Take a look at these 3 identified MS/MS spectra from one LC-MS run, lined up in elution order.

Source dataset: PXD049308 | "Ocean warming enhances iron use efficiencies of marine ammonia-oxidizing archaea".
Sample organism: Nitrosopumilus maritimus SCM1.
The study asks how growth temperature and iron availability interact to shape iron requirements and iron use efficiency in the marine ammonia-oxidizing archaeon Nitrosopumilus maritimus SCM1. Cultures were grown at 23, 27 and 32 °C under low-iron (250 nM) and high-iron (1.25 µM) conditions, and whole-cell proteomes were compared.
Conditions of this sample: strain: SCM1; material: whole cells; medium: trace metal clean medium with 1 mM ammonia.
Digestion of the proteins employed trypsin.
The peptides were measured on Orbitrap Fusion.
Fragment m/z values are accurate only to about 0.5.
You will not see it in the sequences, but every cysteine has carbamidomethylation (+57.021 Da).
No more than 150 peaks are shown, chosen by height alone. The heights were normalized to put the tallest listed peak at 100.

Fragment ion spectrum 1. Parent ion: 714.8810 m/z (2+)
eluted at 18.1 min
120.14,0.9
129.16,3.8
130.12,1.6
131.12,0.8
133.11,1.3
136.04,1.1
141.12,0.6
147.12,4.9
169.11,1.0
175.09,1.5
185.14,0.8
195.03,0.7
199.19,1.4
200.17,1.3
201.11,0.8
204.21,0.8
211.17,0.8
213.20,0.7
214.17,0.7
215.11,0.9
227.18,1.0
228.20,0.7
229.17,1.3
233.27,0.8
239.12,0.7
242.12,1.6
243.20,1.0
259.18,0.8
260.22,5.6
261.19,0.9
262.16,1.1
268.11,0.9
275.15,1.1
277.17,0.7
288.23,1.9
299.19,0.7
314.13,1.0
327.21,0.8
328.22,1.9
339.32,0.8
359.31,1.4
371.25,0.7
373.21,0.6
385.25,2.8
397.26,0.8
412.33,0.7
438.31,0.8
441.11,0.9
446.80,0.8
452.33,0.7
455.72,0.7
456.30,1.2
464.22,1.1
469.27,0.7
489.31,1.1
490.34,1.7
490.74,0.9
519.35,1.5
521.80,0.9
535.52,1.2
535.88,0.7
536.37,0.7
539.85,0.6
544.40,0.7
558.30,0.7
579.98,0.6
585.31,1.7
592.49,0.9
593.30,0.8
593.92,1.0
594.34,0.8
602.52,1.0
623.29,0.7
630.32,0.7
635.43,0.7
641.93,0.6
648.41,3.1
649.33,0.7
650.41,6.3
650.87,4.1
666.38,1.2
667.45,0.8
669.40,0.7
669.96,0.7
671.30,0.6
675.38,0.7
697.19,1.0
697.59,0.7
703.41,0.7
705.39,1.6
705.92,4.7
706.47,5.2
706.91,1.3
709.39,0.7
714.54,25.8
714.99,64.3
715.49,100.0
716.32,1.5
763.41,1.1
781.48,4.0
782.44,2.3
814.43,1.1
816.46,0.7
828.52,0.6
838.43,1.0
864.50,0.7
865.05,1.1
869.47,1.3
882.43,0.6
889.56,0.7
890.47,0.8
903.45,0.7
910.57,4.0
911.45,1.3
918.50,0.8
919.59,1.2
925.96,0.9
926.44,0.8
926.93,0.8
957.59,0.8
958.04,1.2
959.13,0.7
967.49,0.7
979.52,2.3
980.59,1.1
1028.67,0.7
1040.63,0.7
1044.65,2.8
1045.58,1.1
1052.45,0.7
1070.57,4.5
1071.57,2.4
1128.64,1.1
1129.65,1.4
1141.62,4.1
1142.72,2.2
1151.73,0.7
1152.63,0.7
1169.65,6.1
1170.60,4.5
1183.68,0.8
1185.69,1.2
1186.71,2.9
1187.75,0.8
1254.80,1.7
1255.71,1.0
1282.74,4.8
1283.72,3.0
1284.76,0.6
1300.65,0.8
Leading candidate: EVRPALDECVLK (secure)
Peak labels:
y1-H2O	129.16
y1	147.12
b2-H2O	211.17
b2	229.17
y2	260.22
y3	359.31
b3	385.25
y4	519.35
y5	648.41
y5 M+1	649.33
y11^2	650.41
b6	666.38
parent-H2O^2	705.92
y6	763.41
b7	781.48
b7 M+1	782.44
b8	910.57
b8 M+1	911.45
y9	1044.65
y9 M+1	1045.58
b9	1070.57
b9 M+1	1071.57
b10-NH3	1152.63
b10	1169.65
b10 M+1	1170.60
y10-NH3	1183.68
b11	1282.74
b11 M+1	1283.72

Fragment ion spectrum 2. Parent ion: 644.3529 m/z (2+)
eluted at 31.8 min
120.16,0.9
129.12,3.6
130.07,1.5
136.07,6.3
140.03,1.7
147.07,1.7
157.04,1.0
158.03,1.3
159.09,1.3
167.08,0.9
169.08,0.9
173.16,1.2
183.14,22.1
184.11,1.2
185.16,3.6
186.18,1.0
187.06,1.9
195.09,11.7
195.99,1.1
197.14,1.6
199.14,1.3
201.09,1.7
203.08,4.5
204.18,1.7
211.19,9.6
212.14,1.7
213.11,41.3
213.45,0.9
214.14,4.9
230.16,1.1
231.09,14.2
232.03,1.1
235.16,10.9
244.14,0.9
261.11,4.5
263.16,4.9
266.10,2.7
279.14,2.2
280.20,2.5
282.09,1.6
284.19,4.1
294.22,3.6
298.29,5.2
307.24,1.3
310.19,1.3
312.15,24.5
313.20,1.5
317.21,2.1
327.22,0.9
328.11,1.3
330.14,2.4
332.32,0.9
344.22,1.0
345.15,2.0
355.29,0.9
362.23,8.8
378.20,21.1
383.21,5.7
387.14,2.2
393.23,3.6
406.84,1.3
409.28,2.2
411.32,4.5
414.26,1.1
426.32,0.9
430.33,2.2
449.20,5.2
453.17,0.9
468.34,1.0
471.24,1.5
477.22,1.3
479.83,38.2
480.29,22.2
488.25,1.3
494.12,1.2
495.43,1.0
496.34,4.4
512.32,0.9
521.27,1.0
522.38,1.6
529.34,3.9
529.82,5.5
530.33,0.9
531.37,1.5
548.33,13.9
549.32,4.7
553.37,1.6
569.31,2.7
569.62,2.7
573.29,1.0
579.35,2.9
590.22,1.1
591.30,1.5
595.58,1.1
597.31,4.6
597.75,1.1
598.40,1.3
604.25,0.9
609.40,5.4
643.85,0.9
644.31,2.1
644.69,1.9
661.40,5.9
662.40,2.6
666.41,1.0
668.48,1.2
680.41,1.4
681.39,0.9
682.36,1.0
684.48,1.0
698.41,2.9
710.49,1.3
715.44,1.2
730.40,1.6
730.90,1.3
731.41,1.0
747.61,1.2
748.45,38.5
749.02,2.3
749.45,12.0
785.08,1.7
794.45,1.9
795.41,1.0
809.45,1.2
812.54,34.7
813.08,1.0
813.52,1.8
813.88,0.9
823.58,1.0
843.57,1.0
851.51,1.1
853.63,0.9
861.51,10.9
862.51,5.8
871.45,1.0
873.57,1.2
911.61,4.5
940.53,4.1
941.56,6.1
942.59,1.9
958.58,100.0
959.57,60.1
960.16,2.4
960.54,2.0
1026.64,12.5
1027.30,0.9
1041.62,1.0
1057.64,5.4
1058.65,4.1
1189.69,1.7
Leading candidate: ETVPISLWTNK (secure)
Peak labels:
y1-H2O	129.12
a2	203.08
b2-H2O	213.11
b2	231.09
y2	261.11
b3-H2O	312.15
b3	330.14
y3	362.23
b4-H2O	409.28
y8^2	479.83
y9^2	529.34
y4	548.33
y4 M+1	549.32
b6-H2O	609.40
y5	661.40
y5 M+1	662.40
y6	748.45
y7	861.51
y7 M+1	862.51
y8-H2O	940.53
y8-NH3	941.56
y8-NH3 M+1	942.59
y8	958.58
y8 M+1	959.57
y9	1057.64
y9 M+1	1058.65

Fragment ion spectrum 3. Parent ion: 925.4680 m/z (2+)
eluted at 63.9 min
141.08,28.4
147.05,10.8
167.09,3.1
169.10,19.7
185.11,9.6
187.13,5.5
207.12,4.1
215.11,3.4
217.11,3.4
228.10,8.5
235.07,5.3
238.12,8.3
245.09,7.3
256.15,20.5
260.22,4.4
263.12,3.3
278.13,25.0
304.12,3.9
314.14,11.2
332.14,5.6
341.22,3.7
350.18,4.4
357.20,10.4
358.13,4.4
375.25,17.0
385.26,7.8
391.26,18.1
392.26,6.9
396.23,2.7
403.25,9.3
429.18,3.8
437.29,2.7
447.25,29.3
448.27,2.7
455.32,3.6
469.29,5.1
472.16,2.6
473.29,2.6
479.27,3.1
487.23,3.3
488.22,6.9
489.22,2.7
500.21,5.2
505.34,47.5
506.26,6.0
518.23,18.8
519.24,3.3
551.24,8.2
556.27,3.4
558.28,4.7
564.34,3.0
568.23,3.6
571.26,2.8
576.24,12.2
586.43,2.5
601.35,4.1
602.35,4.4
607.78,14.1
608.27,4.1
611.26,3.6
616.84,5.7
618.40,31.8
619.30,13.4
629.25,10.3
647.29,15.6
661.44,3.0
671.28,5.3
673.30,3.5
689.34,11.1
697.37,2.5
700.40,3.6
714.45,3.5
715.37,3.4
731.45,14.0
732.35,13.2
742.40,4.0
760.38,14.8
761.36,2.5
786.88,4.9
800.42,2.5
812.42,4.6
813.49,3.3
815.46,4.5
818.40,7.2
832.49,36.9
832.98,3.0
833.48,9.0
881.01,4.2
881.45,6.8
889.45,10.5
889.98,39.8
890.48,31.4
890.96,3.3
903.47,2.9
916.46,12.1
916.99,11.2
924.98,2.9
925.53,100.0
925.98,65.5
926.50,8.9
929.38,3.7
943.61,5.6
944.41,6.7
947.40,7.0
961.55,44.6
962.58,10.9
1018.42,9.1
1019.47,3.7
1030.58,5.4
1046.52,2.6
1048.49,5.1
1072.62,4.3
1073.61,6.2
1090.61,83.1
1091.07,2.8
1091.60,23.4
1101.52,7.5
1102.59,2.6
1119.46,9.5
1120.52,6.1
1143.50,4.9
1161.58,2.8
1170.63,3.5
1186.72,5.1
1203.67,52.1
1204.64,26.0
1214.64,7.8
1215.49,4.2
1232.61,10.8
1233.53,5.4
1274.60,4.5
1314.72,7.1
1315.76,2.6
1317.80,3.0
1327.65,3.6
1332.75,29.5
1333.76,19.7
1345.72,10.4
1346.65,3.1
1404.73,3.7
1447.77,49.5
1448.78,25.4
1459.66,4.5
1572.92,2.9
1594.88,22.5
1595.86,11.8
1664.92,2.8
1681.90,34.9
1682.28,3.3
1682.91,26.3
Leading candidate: APSFDELEETLLNLMK (secure)
Peak labels:
a2	141.08
y1	147.05
b2	169.10
a3	228.10
b3-H2O	238.12
b3	256.15
y2-H2O	260.22
y2	278.13
a4	375.25
b4-H2O	385.26
y3	391.26
b4	403.25
y4-NH3	488.22
y4-NH3 M+1	489.22
b5-H2O	500.21
y4	505.34
y4 M+1	506.26
b5	518.23
b5 M+1	519.24
y5-NH3	601.35
y10^2	602.35
y5	618.40
b6-H2O	629.25
b6	647.29
y6-NH3	714.45
y6	731.45
b7-H2O	742.40
b7	760.38
b7 M+1	761.36
y7-NH3	815.46
y7	832.49
b8	889.45
y15^2	889.98
parent-H2O^2	916.46
y8-H2O	943.61
y8	961.55
y8 M+1	962.58
b9	1018.42
b9 M+1	1019.47
y9-H2O	1072.62
y9-NH3	1073.61
y9	1090.61
b10-H2O	1101.52
b10-H2O M+1	1102.59
b10	1119.46
b10 M+1	1120.52
y10-NH3	1186.72
y10	1203.67
y10 M+1	1204.64
b11-H2O	1214.64
b11-H2O M+1	1215.49
b11	1232.61
b11 M+1	1233.53
y11-H2O	1314.72
b12-H2O	1327.65
y11	1332.75
y11 M+1	1333.76
b12	1345.72
b12 M+1	1346.65
y12	1447.77
y12 M+1	1448.78
b13	1459.66
b14	1572.92
y13	1594.88
y13 M+1	1595.86
y14-NH3	1664.92
y14	1681.90